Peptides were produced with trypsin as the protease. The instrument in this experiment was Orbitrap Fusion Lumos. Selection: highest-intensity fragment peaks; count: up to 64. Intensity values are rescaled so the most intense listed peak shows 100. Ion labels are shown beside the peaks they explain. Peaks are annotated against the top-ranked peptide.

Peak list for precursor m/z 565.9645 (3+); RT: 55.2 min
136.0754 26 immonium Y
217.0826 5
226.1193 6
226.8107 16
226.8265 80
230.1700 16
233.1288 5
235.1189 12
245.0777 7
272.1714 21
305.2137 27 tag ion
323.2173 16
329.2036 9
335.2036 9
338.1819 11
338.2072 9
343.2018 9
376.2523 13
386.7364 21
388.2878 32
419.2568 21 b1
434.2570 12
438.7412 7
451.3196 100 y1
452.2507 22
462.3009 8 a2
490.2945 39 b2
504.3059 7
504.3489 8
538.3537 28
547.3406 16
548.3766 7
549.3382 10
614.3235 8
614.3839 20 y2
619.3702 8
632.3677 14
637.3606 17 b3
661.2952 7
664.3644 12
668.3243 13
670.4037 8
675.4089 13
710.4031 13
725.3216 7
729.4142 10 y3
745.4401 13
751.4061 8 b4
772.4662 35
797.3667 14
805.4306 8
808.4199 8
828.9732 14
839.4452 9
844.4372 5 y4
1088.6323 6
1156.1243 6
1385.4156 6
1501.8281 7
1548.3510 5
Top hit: [TMTpro]-NAFNTDDYK[TMTpro]
Match confidence: confident, 99%
Mods: a TMTpro tag on the N-terminus and a TMTpro tag on K9
Chemical formula: C63[13C]14H116N14[15N]4O24
Calculated mass: 1694.8761 Da
Precursor error: -2.6 ppm
Bond coverage: 8 of 8
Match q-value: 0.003
Observed mass: 1694.872 Da